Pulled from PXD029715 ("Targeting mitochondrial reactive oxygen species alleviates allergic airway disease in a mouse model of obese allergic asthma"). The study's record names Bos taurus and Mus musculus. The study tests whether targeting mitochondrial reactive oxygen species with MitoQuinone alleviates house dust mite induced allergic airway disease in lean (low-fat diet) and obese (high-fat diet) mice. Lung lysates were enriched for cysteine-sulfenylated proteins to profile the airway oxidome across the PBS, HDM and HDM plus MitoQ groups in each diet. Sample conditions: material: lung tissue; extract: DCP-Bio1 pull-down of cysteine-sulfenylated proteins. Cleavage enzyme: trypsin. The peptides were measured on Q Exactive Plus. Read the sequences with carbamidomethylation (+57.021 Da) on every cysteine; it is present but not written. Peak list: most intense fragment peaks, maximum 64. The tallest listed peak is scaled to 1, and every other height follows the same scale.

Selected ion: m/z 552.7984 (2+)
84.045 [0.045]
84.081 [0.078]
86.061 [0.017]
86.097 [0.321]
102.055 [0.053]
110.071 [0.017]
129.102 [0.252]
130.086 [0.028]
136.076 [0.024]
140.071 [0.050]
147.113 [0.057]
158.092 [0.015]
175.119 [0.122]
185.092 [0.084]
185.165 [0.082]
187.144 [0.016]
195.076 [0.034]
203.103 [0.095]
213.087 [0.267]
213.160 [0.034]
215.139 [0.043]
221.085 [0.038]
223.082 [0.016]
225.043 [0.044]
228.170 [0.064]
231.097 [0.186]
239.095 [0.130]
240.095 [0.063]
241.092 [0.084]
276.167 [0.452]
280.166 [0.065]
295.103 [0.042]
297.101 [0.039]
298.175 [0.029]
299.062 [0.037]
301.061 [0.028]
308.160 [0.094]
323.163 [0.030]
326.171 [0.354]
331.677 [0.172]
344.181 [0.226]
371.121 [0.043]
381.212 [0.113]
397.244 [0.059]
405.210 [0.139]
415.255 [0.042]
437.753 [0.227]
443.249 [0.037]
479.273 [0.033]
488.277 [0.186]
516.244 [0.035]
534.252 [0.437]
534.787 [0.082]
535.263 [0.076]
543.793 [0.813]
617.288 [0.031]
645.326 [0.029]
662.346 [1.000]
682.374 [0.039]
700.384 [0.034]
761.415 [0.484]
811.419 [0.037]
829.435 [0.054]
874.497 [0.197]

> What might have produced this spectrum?
1. ETLVKEETR, near certain, 99%

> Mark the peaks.
175.119 y1 +R | 276.167 y2 +T | 405.210 y3 +E | 534.252 y4 +E | 662.346 y5 +K | 331.677 y5^2 | 761.415 y6 +V | 381.212 y6^2 | 874.497 y7 +L | 437.753 y7^2 | 488.277 y8^2 +T | 231.097 b2 +ET | 344.181 b3 +L | 443.249 b4 +V | 700.384 b6 +KE | 829.435 b7 +E | 158.092 y1-NH3 | 516.244 y4-H2O | 645.326 y5-NH3 | 323.163 y5-NH3^2 | 479.273 y8-H2O^2 | 213.087 b2-H2O | 326.171 b3-H2O | 682.374 b6-H2O | 811.419 b7-H2O | 102.055 a1 | 203.103 a2 | 415.255 a4 | 543.793 prec-H2O^2 | 185.165 int. LV-CO | 187.144 int. TL-CO | 213.160 int. LV | 215.139 int. TL | 228.170 int. VK | 84.045 imm E-H2O | 84.081 imm K-NH3 | 86.097 imm L/I

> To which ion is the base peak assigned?
The ion y5 gives the peak at m/z 662.346; it corresponds to the last 5 residues (KEETR), charge 1+.

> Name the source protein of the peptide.
Advanced glycosylation end product-specific receptor (Ager, Q62151, Mus musculus), residues 169 to 177.

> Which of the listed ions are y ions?
y1, y2, y3, y4, y5, y6, y7 and y8.